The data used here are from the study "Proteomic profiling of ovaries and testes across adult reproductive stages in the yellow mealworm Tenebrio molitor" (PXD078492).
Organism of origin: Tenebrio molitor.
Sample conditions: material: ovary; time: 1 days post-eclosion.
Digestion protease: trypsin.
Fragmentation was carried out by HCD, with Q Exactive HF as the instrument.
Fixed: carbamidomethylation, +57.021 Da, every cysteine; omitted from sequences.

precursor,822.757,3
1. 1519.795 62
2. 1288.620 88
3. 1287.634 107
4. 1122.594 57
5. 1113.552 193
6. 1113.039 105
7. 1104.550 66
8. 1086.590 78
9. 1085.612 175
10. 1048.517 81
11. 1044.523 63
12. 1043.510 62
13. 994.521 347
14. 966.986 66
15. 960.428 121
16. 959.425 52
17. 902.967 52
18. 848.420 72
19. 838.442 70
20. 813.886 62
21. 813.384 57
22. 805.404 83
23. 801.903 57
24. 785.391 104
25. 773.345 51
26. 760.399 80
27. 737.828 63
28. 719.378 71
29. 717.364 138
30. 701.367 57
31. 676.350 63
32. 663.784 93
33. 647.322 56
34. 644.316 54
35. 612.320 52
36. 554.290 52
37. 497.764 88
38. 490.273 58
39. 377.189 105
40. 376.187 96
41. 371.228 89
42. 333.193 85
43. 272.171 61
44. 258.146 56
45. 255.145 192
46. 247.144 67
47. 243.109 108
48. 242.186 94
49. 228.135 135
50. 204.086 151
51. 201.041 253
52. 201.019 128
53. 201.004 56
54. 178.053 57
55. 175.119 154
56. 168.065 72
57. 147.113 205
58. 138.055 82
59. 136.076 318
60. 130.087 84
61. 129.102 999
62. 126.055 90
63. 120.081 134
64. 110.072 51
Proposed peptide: LKEYEQGVYAYKPHIEELEK
Estimated confidence: 0.99
Monoisotopic mass: 2465.2478 Da
Intensity explained: 44%
Bond coverage: 12 of 19
Protein match: Alpha-actinin, sarcomeric (GEV33_004928, A0A8J6LF96)
Protein's organism: Tenebrio molitor
Neutral mass: 2465.249 Da
Peak identities: {"129.102": "y1-18", "994.521": "y8", "136.076": "imm Y", "147.113": "y1", "1113.039": "y18^2+", "785.391": "b13^2+", "242.186": "b2", "371.228": "b3", "497.764": "y8^2+", "130.087": "y1-17", "1048.517": "y17^2+", "760.399": "y6", "848.420": "b7", "838.442": "y14^2+", "966.986": "y16^2+", "1104.550": "y18-17^2+", "1519.795": "y12", "1122.594": "y9", "647.322": "y5", "258.146": "y2-18", "110.072": "imm H"}